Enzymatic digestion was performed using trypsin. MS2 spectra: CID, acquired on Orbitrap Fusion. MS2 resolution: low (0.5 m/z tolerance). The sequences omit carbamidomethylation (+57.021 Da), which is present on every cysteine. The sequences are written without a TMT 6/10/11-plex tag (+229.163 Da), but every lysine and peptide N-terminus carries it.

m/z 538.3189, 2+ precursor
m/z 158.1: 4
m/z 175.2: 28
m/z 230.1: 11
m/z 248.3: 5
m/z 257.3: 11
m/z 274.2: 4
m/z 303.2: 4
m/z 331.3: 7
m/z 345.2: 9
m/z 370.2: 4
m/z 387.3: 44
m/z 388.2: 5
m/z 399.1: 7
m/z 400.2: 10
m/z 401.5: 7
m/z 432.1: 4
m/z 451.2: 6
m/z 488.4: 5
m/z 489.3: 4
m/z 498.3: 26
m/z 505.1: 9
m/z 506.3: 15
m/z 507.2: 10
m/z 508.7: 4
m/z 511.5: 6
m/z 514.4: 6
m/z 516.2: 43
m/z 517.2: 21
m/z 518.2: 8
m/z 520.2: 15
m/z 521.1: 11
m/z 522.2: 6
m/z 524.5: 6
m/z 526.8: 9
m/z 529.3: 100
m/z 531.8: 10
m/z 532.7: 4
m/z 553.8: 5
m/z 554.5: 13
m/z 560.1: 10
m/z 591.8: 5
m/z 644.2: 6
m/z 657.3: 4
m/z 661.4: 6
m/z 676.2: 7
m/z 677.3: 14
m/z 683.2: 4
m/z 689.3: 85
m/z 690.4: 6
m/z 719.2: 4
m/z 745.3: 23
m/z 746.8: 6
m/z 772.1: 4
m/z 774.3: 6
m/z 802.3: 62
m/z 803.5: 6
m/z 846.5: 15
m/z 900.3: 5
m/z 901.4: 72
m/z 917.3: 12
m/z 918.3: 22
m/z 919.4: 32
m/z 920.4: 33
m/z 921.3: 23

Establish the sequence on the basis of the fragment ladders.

Since the precursor at m/z 538.3189 has charge 2+, its neutral mass is 1074.623 Da.

y series | from C-terminus | start H2O + H+ (19.018):
y1 175.2: +156.2 = R
y2 274.2: +99.0 = V
y3 387.3: +113.1 = L/I
y4 516.2: +128.9 = E
y5 644.2: +128.0 = Q
y6 745.3: +101.1 = T
Subtract the last y ion from the whole peptide (MH+): 330.3 = T with the terminal +229.16

b ions: N-terminus first, starting mass one proton (1.007):
b1 331.3: +330.3 = T with the terminal +229.16
b2 432.1: +100.8 = T
b3 560.1: +128.0 = Q
b4 689.3: +129.2 = E
b5 802.3: +113.0 = L/I
b6 901.4: +99.1 = V
(MH+ - H2O) less the final b ion: 156.2 = R

The spectrum is assigned to TTQEIVR, calculated mass 1074.624 Da. These steps cannot tell L from I.

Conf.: very strong
Fragment assignments: 529.3 (p-H2O 2+); 689.3 (b4); 901.4 (b6); 802.3 (b5); 387.3 (y3); 516.2 (y4); 175.2 (y1); 745.3 (y6); 560.1 (b3); 331.3 (b1); 803.5 (b5 M+1); 644.2 (y5); 690.4 (b4 M+1); 388.2 (y3 M+1); 370.2 (y3-NH3); 432.1 (b2); 158.1 (y1-NH3); 274.2 (y2); 303.2 (a1)